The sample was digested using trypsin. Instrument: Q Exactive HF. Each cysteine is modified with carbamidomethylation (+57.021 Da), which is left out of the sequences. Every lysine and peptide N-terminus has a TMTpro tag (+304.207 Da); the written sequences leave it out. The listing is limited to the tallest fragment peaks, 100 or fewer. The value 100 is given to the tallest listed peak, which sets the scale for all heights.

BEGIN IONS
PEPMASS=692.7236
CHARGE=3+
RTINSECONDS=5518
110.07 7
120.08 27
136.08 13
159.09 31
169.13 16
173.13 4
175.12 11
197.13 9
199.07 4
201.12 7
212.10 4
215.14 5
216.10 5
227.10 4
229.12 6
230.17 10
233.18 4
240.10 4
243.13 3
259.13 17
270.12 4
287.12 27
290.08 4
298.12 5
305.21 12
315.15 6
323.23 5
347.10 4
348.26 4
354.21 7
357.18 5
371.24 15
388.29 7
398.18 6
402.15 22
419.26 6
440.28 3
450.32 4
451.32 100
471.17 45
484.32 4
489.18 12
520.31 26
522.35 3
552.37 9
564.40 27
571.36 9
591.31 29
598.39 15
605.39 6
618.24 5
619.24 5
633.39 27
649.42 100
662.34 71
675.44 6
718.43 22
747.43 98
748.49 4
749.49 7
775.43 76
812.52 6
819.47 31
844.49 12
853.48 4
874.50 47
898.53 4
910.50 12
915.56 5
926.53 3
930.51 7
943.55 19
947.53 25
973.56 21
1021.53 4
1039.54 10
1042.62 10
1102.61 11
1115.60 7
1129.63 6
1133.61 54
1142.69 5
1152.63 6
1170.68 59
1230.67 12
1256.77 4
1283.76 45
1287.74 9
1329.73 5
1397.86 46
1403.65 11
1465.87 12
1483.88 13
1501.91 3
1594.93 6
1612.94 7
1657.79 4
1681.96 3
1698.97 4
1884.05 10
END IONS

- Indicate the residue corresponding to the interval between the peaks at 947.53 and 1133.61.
  Subtraction gives 186.08, which matches the residue mass of tryptophan (W) (186.08).

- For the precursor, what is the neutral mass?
  Using (m/z − 1.00728) × 3, the mass is 2075.149 Da.

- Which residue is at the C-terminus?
  Residue: arginine (R).

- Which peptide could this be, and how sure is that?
  NTLNPVWQTFSIPVR [very high]

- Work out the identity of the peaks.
  747.43 = b4; 1133.61 = y9; 819.47 = y7; 159.09 = W immonium; 633.39 = b3; 120.08 = F immonium; 520.31 = b2; 947.53 = y8; 718.43 = y6; 943.55 = b6; 371.24 = y3; 844.49 = b5; 305.21 = intact tag; 175.12 = y1; 1884.05 = b14-18; 571.36 = y5; 354.21 = y3-17; 930.51 = y8-17; 1115.60 = y9-18; 419.26 = b1; 605.39 = a3; 1129.63 = b7; 1329.73 = y11; 915.56 = a6; 484.32 = y4; 926.53 = b6-17
Probable second peptide in the scan: GNDAIVVEQWTVIEGCEIK [z=4] - 451.32 = y1; 564.40 = y2; 591.31 = b3; 662.34 = b4; 775.43 = b5; 853.48 = y4; 874.50 = b6; 910.50 = y5; 973.56 = b7; 1039.54 = y6; 1102.61 = b8; 1152.63 = y7; 1230.67 = b9